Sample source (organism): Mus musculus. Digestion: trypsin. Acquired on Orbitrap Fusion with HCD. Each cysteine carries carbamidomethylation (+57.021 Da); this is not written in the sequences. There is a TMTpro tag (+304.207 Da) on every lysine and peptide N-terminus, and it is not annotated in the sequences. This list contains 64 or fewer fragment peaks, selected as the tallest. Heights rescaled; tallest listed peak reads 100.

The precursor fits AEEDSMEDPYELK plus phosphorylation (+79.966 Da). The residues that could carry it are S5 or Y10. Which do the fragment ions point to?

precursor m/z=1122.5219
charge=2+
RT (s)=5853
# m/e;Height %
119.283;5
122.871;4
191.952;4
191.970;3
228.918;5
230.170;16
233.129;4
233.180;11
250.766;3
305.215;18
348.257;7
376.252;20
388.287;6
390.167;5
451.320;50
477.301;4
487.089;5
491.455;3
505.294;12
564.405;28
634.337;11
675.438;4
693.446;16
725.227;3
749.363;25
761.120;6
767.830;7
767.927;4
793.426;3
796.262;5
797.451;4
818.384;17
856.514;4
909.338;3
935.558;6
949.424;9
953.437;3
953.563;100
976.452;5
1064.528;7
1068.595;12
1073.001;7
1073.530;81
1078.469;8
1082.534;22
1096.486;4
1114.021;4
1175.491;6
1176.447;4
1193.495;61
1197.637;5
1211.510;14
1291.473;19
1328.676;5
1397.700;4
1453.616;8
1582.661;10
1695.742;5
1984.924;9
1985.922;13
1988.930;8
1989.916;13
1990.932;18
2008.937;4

On the basis of y5 at 953.563, y6 at 1068.595 and b8 at 1291.473, the site that fits is S5, not Y10. The peptide is AEEDS[Phospho]MEDPYELK, with the modification on S5.

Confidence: secure
Interpreted peaks: intact tag at 305.215; a1 at 348.257; b1 at 376.252; int(PYE) at 390.167; y1 at 451.320; a2 at 477.301; b2 at 505.294; y2 at 564.405; b3 at 634.337; y3-18 at 675.438; y3 at 693.446; b4 at 749.363; b5-98 at 818.384; y4 at 856.514; y5-18 at 935.558; b6-98 at 949.424; y5 at 953.563; y6 at 1068.595; precursor-98^2 at 1073.530; b7-98 at 1078.469; b7 at 1176.447; b8-98 at 1193.495; y7 at 1197.637; b8 at 1291.473; y8 at 1328.676; y9-98 at 1397.700; b10-98 at 1453.616; b11-98 at 1582.661; b12-98 at 1695.742